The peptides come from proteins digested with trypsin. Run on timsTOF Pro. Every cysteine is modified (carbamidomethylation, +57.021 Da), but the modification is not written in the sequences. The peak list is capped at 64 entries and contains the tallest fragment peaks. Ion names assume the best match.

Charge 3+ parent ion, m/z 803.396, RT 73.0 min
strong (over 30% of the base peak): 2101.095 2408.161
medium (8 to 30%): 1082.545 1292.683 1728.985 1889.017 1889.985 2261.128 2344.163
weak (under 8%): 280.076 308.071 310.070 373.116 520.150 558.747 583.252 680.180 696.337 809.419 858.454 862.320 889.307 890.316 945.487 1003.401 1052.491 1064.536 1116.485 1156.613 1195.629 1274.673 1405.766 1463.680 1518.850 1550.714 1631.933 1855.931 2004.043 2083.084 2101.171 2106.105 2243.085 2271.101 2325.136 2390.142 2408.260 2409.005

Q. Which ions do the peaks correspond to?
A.
a2	280.076
b2	308.071
internal CPD	373.116
b4	520.150
internal PDCPI	583.252
b5	680.180
internal PDCPIL	696.337
y8	858.454
a7	862.320
b7	890.316
y9	945.487
b8	1003.401
b9-CH4SO	1052.491
y10-H2O	1064.536
y10	1082.545
b9	1116.485
y11	1195.629
y12-H2O	1274.673
y12	1292.683
y13	1405.766
b12	1463.680
y14	1518.850
b13	1550.714
y15	1631.933
y16	1728.985
y17	1889.017
y18	2004.043
y19-H2O	2083.084
y19	2101.095
y20	2261.128
prec	2408.161

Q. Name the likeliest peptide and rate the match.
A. M[Oxidation]CPDCPILLPLHSPEGLESVK
Est. probability: 99%

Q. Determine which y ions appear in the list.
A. y8, y9, y10, y11, y12, y13, y14, y15, y16, y17, y18, y19 and y20.